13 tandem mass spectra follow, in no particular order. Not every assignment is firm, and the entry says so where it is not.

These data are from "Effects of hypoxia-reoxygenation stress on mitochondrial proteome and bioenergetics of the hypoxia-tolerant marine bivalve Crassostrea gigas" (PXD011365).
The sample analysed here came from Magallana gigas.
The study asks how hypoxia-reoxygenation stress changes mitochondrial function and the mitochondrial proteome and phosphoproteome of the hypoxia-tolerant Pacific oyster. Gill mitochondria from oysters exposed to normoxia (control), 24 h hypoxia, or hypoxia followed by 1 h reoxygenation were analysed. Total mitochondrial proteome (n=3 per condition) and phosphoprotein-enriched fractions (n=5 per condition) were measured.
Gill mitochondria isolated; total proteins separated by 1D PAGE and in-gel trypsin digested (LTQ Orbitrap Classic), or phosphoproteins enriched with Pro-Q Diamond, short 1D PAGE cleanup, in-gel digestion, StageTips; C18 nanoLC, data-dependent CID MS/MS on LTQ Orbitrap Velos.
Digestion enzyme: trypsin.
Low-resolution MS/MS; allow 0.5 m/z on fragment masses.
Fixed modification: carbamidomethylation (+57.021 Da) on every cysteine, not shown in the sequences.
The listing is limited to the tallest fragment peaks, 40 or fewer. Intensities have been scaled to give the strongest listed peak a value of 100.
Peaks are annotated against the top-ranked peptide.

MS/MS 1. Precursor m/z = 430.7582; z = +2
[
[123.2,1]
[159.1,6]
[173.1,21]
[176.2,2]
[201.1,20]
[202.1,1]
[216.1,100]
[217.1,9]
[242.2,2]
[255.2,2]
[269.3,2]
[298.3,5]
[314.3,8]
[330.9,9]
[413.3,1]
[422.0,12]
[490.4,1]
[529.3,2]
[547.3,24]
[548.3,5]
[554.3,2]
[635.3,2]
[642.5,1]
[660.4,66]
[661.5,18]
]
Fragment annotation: y5+ at 547.3, y6+ +I at 660.4, y6++ at 330.9, b2+ +SL at 201.1, b3+ +I at 314.3, y5-H2O+ at 529.3, a2+ at 173.1, prec-H2O++ at 422.0, y5+ 13C at 548.3, y6+ 13C at 661.5
Rank 1: SLIGTLEK, fairly high
Modified residues: none
Calculated mass: 859.5015 Da
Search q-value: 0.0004
Order not fixed by the main ion series: S1-L2, G4-K8

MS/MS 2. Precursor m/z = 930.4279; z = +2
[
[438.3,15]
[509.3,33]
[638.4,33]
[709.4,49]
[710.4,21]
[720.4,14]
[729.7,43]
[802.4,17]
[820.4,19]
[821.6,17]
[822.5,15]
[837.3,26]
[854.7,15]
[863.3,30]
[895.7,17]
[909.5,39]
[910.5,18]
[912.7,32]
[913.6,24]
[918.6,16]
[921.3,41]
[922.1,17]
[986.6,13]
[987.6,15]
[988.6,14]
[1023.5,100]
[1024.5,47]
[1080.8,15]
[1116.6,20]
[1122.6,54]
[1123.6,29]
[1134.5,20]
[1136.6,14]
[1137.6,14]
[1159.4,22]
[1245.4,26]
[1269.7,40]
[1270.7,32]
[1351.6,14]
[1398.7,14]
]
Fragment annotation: y3+ +YQK at 438.3, y4+ +A at 509.3, y5+ +E at 638.4, y6+ +A at 709.4, y7+ +L at 822.5, y8+ +S at 909.5, y9+ +N at 1023.5, y10+ +V at 1122.6, y11+ +F at 1269.7, y12+ +E at 1398.7, b7+ at 837.3, b12+ at 1351.6, b6-H2O+ at 720.4, b7-NH3+ at 820.4, b10-NH3+ at 1134.5, prec-H2O++ at 921.3, y6+ 13C at 710.4, y8+ 13C at 910.5, y9+ 13C at 1024.5, y10+ 13C at 1123.6, y11+ 13C at 1270.7
Rank 1: MTNDEFVNSLAEAYQK, high
Modified residues: none
Calculated mass: 1858.8407 Da
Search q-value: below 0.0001
Order not fixed by the main ion series: M1-D4, Y14-K16

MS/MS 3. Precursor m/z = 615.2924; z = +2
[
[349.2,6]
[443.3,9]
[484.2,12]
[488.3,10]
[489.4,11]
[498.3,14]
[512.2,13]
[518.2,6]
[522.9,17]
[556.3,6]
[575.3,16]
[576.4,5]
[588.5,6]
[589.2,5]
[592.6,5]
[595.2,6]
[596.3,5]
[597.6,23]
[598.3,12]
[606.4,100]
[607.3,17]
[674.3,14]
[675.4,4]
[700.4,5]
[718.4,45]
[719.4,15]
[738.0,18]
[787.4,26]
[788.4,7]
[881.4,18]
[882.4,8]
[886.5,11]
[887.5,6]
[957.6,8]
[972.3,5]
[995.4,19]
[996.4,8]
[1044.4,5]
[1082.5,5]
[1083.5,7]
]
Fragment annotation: y4+ at 488.3, y6+ +TE at 718.4, y7+ +Y at 881.4, y8+ +N at 995.4, y8++ at 498.3, y9+ +S at 1082.5, b3+ +FSN at 349.2, b4+ +Y at 512.2, b9+ at 1083.5, y6-H2O+ at 700.4, y8-H2O++ at 489.4, b5-H2O+ at 595.2, a4+ at 484.2, prec-H2O++ at 606.4, y6+ 13C at 719.4, y7+ 13C at 882.4, y8+ 13C at 996.4
Rank 1: FSNYTENNLK, high
Modified residues: none
Calculated mass: 1228.5724 Da
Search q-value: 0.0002
Order not fixed by the main ion series: T5-E6, N7-L9

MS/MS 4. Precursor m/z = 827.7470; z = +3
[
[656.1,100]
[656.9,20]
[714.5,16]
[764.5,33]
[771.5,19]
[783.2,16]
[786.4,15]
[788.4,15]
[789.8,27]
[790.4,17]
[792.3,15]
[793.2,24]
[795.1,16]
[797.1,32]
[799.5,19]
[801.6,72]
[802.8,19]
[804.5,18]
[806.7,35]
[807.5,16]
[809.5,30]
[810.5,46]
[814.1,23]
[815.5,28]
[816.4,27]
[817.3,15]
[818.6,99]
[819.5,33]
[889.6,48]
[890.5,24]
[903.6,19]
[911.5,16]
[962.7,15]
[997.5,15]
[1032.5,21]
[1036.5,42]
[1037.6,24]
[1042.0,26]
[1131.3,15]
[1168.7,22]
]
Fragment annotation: y7+ at 818.6, y8+ +A at 889.6, y9+ +F at 1036.5, b7+ at 804.5, b8+ +V at 903.6, b9+ +E at 1032.5, b14++ at 797.1, b7-H2O+ at 786.4, y7+ 13C at 819.5, y8+ 13C at 890.5, y9+ 13C at 1037.6
Rank 1: SIEDMDIVEVNEAFAPQYLAVK, fairly high
Modified residues: none
Calculated mass: 2480.2145 Da
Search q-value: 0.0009
Order not fixed by the main ion series: S1-I7, V10-A13, P16-K22

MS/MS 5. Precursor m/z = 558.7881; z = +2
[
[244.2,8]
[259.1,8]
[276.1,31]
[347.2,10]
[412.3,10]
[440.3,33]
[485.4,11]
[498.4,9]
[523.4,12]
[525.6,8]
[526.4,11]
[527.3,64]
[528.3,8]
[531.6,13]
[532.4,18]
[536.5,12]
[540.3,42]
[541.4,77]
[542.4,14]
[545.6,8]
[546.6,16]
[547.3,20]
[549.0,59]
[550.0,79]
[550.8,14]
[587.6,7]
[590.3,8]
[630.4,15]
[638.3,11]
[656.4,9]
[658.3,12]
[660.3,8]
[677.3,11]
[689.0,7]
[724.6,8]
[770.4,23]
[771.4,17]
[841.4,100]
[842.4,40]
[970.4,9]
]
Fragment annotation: y4+ at 440.3, y5+ +S at 527.3, y6+ +E at 656.4, y7+ +N at 770.4, y8+ +A at 841.4, y9++ +Q at 485.4, b2+ +FQ at 276.1, b3+ +A at 347.2, b5+ +NE at 590.3, b6+ +S at 677.3, b9+ +PPV at 970.4, b2-NH3+ at 259.1, b6-NH3+ at 660.3, prec-H2O++ at 550.0, y5+ 13C at 528.3, y8+ 13C at 842.4
Rank 1: FQANESPPVK, high
Modified residues: none
Calculated mass: 1115.5611 Da
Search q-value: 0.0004
Order not fixed by the main ion series: P7-V9

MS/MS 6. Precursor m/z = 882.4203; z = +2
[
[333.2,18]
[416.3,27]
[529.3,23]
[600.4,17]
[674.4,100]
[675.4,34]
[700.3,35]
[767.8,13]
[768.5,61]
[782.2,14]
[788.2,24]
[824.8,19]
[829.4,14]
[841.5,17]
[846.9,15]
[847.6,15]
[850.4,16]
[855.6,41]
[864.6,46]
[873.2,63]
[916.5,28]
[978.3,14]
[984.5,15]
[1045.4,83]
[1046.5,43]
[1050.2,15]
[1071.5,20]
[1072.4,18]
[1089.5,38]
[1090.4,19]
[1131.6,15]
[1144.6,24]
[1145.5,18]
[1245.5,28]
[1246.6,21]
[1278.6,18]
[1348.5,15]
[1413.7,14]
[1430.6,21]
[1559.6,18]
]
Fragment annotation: y3+ +QLR at 416.3, y4+ +I at 529.3, y5+ +A at 600.4, y7+ +PA at 768.5, y8+ +S at 855.6, y9+ +E at 984.5, y10+ +M[+15.9949] at 1131.6, y11+ +M[+15.9949] at 1278.6, b13+ at 1348.5, b9-H2O+ at 978.3, prec-H2O++ at 873.2
Rank 1: EAADVM[+15.9949]M[+15.9949]ESPAAIQLR, high
Modified residues: oxidation on M6 and oxidation on M7
Calculated mass: 1762.8230 Da
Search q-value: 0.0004
Order not fixed by the main ion series: E1-V5, P10-A11, Q14-R16

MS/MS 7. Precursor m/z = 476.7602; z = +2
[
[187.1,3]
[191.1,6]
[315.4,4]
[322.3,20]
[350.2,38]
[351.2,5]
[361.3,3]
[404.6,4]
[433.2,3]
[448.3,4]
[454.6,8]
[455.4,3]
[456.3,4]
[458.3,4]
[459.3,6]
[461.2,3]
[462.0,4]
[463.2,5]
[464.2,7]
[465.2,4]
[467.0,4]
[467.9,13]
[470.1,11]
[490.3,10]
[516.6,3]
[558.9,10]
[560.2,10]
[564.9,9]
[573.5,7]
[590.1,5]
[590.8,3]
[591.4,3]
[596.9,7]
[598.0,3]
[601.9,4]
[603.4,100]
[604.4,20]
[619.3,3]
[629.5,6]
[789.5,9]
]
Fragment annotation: y3+ +TIK at 361.3, y4+ +E at 490.3, y5+ +L at 603.4, y6+ +W at 789.5, b2+ +YW at 350.2, b3+ +L at 463.2, a2+ at 322.3, prec-H2O++ at 467.9, b2+ 13C at 351.2, y5+ 13C at 604.4
Rank 1: YWLETIK, high
Modified residues: none
Calculated mass: 951.5066 Da
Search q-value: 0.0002
Order not fixed by the main ion series: T5-K7

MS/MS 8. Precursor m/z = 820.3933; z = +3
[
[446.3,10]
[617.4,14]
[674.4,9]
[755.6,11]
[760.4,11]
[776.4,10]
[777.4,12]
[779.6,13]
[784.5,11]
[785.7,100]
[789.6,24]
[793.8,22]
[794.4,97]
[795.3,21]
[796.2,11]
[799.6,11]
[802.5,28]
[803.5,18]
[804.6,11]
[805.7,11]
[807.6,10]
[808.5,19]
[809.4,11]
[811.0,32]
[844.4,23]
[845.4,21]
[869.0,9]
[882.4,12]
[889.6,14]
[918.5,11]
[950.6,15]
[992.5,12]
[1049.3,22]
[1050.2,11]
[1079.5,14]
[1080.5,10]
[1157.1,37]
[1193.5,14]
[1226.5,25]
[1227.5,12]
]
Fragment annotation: y7+ at 760.4, y9+ +SA at 918.5, y12++ +PSM at 617.4, y13++ +N at 674.4, y15++ +ET at 789.6, y17++ +LS at 889.6, b7+ at 882.4, b10+ +ETN at 1226.5, b6-H2O+ at 777.4, b10+ 13C at 1227.5
Rank 1: FEEIYLSETNPSMSANLDTAVK, fairly high
Modified residues: none
Calculated mass: 2458.1574 Da
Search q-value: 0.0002
Order not fixed by the main ion series: F1-Y5, L6-S7, E8-T9, P11-M13, S14-A15, N16-K22

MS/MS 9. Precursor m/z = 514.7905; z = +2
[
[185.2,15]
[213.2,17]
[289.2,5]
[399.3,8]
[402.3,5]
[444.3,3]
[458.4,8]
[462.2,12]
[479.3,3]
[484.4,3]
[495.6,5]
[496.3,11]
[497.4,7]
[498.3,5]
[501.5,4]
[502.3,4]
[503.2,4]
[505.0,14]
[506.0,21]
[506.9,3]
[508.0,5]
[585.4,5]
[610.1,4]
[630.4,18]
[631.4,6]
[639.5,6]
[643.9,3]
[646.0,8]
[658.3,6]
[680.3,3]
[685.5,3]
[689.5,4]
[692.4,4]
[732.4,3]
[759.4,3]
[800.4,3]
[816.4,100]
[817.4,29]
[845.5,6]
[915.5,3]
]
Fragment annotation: y3+ +NIR at 402.3, y5+ +LD at 630.4, y6+ +E at 759.4, y7+ +G at 816.4, y8+ +V at 915.5, y8++ at 458.4, b2+ +IV at 213.2, b4+ +GE at 399.3, a2+ at 185.2, a5+ at 484.4, prec-H2O++ at 506.0, y5+ 13C at 631.4, y7+ 13C at 817.4
Rank 1: IVGELDNIR, high
Modified residues: none
Calculated mass: 1027.5662 Da
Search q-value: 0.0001
Order not fixed by the main ion series: L5-D6, N7-R9

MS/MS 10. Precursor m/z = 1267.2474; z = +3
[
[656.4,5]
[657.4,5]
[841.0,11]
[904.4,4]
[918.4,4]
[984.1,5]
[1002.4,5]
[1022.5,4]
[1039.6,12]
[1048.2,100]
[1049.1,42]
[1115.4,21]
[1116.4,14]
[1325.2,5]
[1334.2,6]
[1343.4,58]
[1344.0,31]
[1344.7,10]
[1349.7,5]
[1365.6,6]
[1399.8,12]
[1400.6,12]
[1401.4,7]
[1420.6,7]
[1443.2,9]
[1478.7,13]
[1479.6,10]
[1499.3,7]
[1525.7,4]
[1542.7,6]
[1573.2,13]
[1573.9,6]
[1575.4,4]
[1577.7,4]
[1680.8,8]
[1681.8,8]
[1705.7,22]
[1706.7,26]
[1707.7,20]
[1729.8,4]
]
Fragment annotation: y6+ at 656.4, y13+ at 1420.6, y15+ +PY at 1680.8, y15++ at 841.0, y19++ at 1048.2, y24++ at 1343.4, y25++ +L at 1399.8, b8+ at 1002.4, b9+ +L at 1115.4, b13+ at 1542.7, b14+ +Y at 1705.7, b26++ at 1499.3, b27++ +F at 1573.2, y24-H2O++ at 1334.2, b13-NH3+ at 1525.7, b9+ 13C at 1116.4, y15+ 13C at 1681.8, b14+ 13C at 1706.7
Rank 1: VLGFCDYFLPSDQYPPGYPYDSDDANFPLTGLR, low

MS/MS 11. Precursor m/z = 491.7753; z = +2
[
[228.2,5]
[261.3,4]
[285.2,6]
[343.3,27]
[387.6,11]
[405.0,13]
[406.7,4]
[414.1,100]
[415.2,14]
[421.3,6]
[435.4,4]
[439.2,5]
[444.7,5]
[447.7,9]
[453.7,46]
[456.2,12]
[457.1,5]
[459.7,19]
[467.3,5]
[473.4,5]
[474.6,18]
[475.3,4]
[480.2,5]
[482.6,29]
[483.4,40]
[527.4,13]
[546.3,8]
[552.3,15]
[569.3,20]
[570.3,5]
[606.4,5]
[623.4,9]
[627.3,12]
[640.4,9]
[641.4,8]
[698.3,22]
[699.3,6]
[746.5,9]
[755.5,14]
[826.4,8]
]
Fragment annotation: y3+ +PAR at 343.3, y4+ +A at 414.1, y5+ +I at 527.4, y6+ +N at 641.4, y7+ +N at 755.5, y8++ +N at 435.4, b4+ at 456.2, b5+ +I at 569.3, b6+ +A at 640.4, b4-NH3+ at 439.2, b5-NH3+ at 552.3, b6-NH3+ at 623.4, prec-H2O++ at 482.6, y4+ 13C at 415.2, b5+ 13C at 570.3
Rank 1: LNNNIAPAR, high
Modified residues: none
Calculated mass: 981.5356 Da
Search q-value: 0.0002
Order not fixed by the main ion series: P7-R9

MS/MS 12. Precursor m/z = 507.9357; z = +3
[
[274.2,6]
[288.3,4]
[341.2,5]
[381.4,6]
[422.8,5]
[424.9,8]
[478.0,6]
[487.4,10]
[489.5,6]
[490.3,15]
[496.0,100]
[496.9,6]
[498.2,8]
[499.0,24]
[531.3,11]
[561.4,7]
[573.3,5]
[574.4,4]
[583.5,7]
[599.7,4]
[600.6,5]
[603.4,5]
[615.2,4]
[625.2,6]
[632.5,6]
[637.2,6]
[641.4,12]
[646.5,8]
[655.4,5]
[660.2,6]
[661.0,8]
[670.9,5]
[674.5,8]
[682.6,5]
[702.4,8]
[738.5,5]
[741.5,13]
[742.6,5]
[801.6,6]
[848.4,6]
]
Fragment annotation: y2+ +IR at 288.3, y4+ +QD at 531.3, y7+ +STE at 848.4, y7++ at 424.9, y11++ at 655.4, b5+ at 561.4, b9++ at 496.0, y11-H2O++ at 646.5, b9-H2O++ at 487.4
Rank 1: IVANYLSTEQDIR, fairly high
Modified residues: none
Calculated mass: 1520.7835 Da
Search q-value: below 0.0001
Order not fixed by the main ion series: I1-V2, A3-Y5, S7-E9, Q10-D11, I12-R13

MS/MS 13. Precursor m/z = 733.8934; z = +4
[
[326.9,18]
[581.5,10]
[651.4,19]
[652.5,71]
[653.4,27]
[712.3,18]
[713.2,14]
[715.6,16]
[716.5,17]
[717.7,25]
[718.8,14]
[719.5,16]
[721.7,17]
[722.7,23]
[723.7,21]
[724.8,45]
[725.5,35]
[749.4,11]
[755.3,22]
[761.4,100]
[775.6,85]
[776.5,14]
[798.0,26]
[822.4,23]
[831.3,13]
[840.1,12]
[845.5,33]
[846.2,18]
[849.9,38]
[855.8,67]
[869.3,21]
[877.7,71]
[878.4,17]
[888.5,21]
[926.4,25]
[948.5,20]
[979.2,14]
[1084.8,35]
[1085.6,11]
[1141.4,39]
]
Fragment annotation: y6+ at 652.5, y6++ at 326.9, y21+++ at 724.8, b7+ at 761.4, b17++ at 877.7, b18++ +P at 926.4, b21++ +TTD at 1084.8, b22++ +I at 1141.4, b25+++ +PSV at 855.8, y6+ 13C at 653.4
Rank 1: ERPPAPLPGEDANKPALPTTDIPSVPPR, fairly high
Modified residues: none
Calculated mass: 2931.5454 Da
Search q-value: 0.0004
Order not fixed by the main ion series: E1-L7, P8-L17, T19-D21, P23-V25, P26-R28